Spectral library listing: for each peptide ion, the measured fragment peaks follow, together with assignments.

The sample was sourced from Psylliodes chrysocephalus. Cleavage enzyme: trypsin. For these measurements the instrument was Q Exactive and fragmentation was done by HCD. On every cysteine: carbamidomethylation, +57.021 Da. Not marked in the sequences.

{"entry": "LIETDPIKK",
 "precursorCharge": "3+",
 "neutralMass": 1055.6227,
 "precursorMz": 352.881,
 "peaks": {"86.097": [100, "imm(L/I)"], "199.180": [46, "a2"], "406.729": [23, "y7-H2O^2+"], "485.345": [22, "y4"], "243.176": [21, "y4^2+"], "129.102": [18, "y1-H2O"], "477.285": 16, "147.113": [13, "y1"], "215.139": [12, "int. IE-CO"], "84.081": [11, "imm(K-NH3)"], "476.283": 10, "173.128": 9, "195.076": 9, "275.207": [9, "y2"], "227.176": [8, "b2"], "120.081": 8, "701.417": [8, "y6"], "243.134": [7, "int. IE"], "605.331": 6, "590.372": 6, "234.170": 5, "130.086": [5, "y1-NH3"], "102.055": [5, "imm(E)"], "244.165": 5, "183.149": [5, "int. PI-CO"], "185.092": [5, "int. DP-CO"], "88.040": [5, "imm(D)"], "136.076": 4, "213.087": [4, "int. DP"], "175.119": 4, "600.372": [4, "y5"], "830.463": [4, "y7"], "339.238": [4, "int. PIK"], "84.045": [4, "imm(E-H2O)"], "504.292": 4, "472.277": [3, "y8^2+"], "110.072": 3, "201.123": 3, "397.724": 3, "425.167": 3, "388.293": [3, "y3"], "203.103": [3, "int. ET-CO"], "185.166": 3, "251.150": 3, "328.113": 3, "415.737": [3, "y7^2+"], "211.145": [3, "int. PI"], "140.070": 2, "300.690": [2, "y5^2+"], "83.904": 2, "310.104": 2, "257.198": [2, "y2-H2O"], "393.193": 2, "416.222": 2, "143.118": 2, "187.144": 2, "197.129": 2, "218.149": 2, "231.098": [2, "int. ET"], "541.333": 2, "351.213": [2, "y6^2+"], "171.113": 1, "557.265": 1}}
Match confidence: 0.99

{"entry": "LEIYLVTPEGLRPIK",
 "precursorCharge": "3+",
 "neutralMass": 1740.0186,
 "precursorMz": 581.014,
 "peaks": {"243.134": [100, "b2"], "909.553": [77, "y8"], "215.139": [76, "a2"], "277.154": [64, "int. IY"], "455.280": [61, "y8^2+"], "249.160": [45, "int. IY-CO"], "1010.599": [40, "y9"], "505.803": [36, "y9^2+"], "136.076": [36, "imm(Y)"], "120.081": 24, "199.180": 23, "1109.662": [21, "y10"], "683.457": [16, "y6"], "390.239": [15, "int. IYL"], "693.914": [15, "y12^2+ isotope"], "227.176": 15, "693.414": [15, "y12^2+"], "611.879": [14, "y11^2+"], "201.124": [14, "int. VT"], "185.165": [14, "int. LV-CO"], "213.160": [14, "int. LV"], "356.219": [14, "b3"], "555.338": [13, "y10^2+"], "147.113": [13, "y1"], "129.102": [13, "y1-H2O"], "934.500": 13, "674.347": 12, "183.149": [12, "int. PI-CO"], "173.128": [11, "int. VT-CO"], "159.091": 9, "197.128": 9, "406.195": [9, "int. EIY"], "314.207": [9, "int. LVT"], "812.500": [8, "y7"], "233.165": 8, "376.225": [8, "int. YLV"], "130.086": [8, "y1-NH3"], "200.139": 8, "171.113": [8, "int. GL"], "749.954": [8, "y13^2+"], "228.134": 7, "1222.760": [7, "y11"], "519.284": [7, "b4"], "787.437": 6, "227.102": [6, "int. PE"], "951.505": 6, "211.143": [6, "int. PI"], "143.118": [6, "int. GL-CO"], "156.078": 6, "391.237": 6, "199.107": [5, "int. TP"], "728.338": 5, "331.196": 5, "477.269": [5, "int. YLVT"], "781.450": 5, "657.304": 5, "187.144": 5, "175.119": 5, "684.435": 4, "242.149": 4, "261.158": 4, "355.160": 4, "966.568": 4, "496.797": [4, "y9-H2O^2+"]}}
Match confidence: 0.99

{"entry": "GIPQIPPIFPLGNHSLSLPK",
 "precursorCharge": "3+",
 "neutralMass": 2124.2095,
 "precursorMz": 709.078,
 "peaks": {"808.962": [100, "y15^2+"], "226.119": [92, "int. PQ"], "339.202": [36, "int. IPQ"], "244.166": [27, "y2"], "1162.658": [16, "y11"], "455.265": [11, "int. PPIF"], "581.832": [10, "y11^2+"], "760.435": [9, "y14^2+"], "621.833": 9, "1373.753": 9, "198.124": [8, "int. PQ-CO"], "630.840": 7, "396.225": [7, "b4"], "800.453": [7, "y15-NH3^2+"], "509.310": [7, "b5"], "652.709": [6, "y18^3+ isotope"], "678.379": 6, "183.149": [6, "int. IP-CO"], "793.463": 6, "308.198": [6, "int. IPP"], "211.144": [6, "int. IP"], "539.643": 6, "952.520": [5, "y9"], "856.933": 5, "646.393": [5, "int. PQIPPI"], "865.506": [5, "y16^2+"], "655.365": [5, "y12^2+"], "652.376": [5, "y18^3+"], "913.479": 5, "799.954": [4, "y15-H2O^2+"], "311.208": 4, "1519.857": [4, "y14"], "919.505": 4, "1309.732": [4, "y12"], "169.133": 4, "998.506": 4, "197.128": 4, "481.318": 4, "226.154": [4, "y2-H2O"], "805.436": 4, "853.493": 4, "147.113": [4, "y1"], "436.256": [3, "int. PQIP"], "159.091": 3, "268.165": [3, "b3"], "989.501": 3, "200.139": 3, "647.385": 3, "1031.602": 3, "1066.596": 3, "609.320": 3, "530.781": 3, "358.212": [3, "int. PIF"], "801.433": 3, "214.155": 3, "1355.753": 3, "891.460": 3, "204.135": 2, "243.146": 2, "792.905": 2, "171.113": [2, "b2"], "568.358": 2, "228.135": 2, "357.251": [2, "y3"]}}
Match confidence: 0.99

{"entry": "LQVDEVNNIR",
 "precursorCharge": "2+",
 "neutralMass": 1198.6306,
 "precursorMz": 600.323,
 "peaks": {"242.150": [100, "b2"], "958.495": [91, "y8"], "86.097": [62, "imm(L/I)"], "859.427": [52, "y7"], "131.118": 45, "225.123": [27, "b2-NH3"], "744.400": [22, "y6"], "200.103": 22, "534.776": [18, "y9-H2O^2+"], "615.358": [16, "y5"], "516.289": [16, "y4"], "175.119": [11, "y1"], "949.419": 11, "1069.527": [10, "y9-NH3"], "341.218": [9, "b3"], "183.076": 7, "445.213": 7, "208.097": 7, "214.155": [6, "a2"], "89.072": 6, "245.077": [6, "int. DE"], "200.137": [5, "int. QV-CO"], "652.309": 4, "680.818": 4, "288.203": [4, "y2"], "1048.491": 4, "136.076": 4, "402.247": [4, "y3"], "344.144": [4, "int. VDE"], "147.113": 4, "889.424": 4, "582.806": 4, "487.248": 4, "862.384": 4, "197.128": 3, "183.113": 3, "228.134": [3, "int. QV"], "129.102": 3, "941.476": [3, "y8-NH3"], "455.177": 3, "106.495": 3, "215.139": 3, "313.187": 3, "283.145": 3, "110.071": 3, "1086.549": [3, "y9"], "674.325": 3, "155.082": 2, "101.071": [2, "imm(Q)"], "499.259": [2, "y4-NH3"], "260.197": 2, "582.381": 2, "166.050": 2, "1119.522": 2, "836.428": 2, "326.135": [2, "int. VDE-H2O"], "736.344": 2, "537.265": 2, "106.504": 2, "232.141": 2, "406.171": 2, "408.223": 2, "342.217": 2, "364.236": 2}}
Match confidence: 0.99

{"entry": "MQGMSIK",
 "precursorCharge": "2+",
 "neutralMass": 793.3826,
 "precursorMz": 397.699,
 "peaks": {"104.053": [100, "imm(M)"], "86.097": [67, "imm(L/I)"], "159.113": 60, "223.108": 54, "535.290": [30, "y5"], "545.341": 28, "149.074": 27, "147.113": [26, "y1"], "136.076": 23, "129.102": [22, "y1-H2O"], "157.133": 20, "56.050": 20, "120.081": 15, "221.129": 15, "187.108": 13, "646.325": [13, "y6-NH3"], "84.081": [13, "imm(K-NH3)"], "72.081": 12, "130.086": [11, "y1-NH3"], "260.106": [11, "b2"], "70.066": 10, "663.347": [10, "y6"], "243.079": [9, "b2-NH3"], "225.098": 9, "110.072": 8, "101.071": [8, "imm(Q)"], "244.166": 8, "84.045": [8, "imm(Q-NH3)"], "367.199": 7, "185.128": 7, "608.339": 7, "504.793": 7, "175.119": 7, "60.045": [6, "imm(S)"], "609.328": 6, "251.149": 6, "591.314": 6, "380.179": 6, "74.061": 6, "173.129": 6, "61.011": 6, "347.229": [6, "y3"], "187.144": 6, "276.101": [5, "int. GMS"], "235.144": 5, "389.186": [5, "precursor-NH3^2+"], "260.196": [5, "y2"], "251.102": 5, "323.172": [5, "y6-H2O^2+"], "223.155": 5, "531.309": 4, "295.667": 4, "215.138": 4, "480.280": 4, "157.061": 4, "87.056": 4, "546.326": 4, "199.180": 4, "590.326": 4, "365.182": 4, "592.309": 4, "461.274": 4, "371.174": 3, "680.350": 3}}
Match confidence: 0.99